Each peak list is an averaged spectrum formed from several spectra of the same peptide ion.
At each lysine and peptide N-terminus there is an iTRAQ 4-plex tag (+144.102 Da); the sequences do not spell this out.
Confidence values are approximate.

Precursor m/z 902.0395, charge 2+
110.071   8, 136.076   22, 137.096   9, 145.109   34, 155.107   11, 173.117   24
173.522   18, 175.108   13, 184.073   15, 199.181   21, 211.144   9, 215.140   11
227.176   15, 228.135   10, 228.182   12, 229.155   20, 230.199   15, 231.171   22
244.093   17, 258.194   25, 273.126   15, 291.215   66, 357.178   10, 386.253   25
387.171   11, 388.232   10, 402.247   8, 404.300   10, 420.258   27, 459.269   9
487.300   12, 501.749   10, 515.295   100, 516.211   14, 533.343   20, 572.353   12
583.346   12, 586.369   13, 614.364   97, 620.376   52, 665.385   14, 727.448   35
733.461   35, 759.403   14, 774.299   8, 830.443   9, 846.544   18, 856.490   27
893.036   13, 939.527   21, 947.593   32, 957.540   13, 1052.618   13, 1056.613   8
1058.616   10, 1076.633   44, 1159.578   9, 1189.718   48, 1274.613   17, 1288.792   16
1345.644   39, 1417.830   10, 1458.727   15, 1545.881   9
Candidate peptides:
1. LQEVIETLLSLEK: 99%
Formula: C76[13C]6H143N17[15N]2O25
Theoretical neutral mass: 1802.0645 Da
Explained intensity: 67%
Ions assigned: {"intact tag": 145.11, "internal LL-CO": 199.18, "internal TL": 215.14, "internal LL": 227.18, "a1+": 230.20, "b1+": 258.19, "y1+": 291.22, "internal QEV": 357.18, "b2+": 386.25, "y2-H2O+": 402.25, "y2+": 420.26, "a3+": 487.30, "b3+": 515.30, "y3+": 533.34, "a4+": 586.37, "b4+": 614.36, "y4+": 620.38, "b5+": 727.45, "y5+": 733.46, "y6+": 846.54, "b6+": 856.49, "parent-H2O++": 893.04, "b7-H2O+": 939.53, "y7+": 947.59, "b7+": 957.54, "b8-H2O+": 1052.62, "y8-H2O+": 1058.62, "y8+": 1076.63, "y9+": 1189.72, "y10+": 1288.79, "y11+": 1417.83, "y12+": 1545.88}

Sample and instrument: Material from Plasmodium falciparum was analysed. Frag. method: HCD.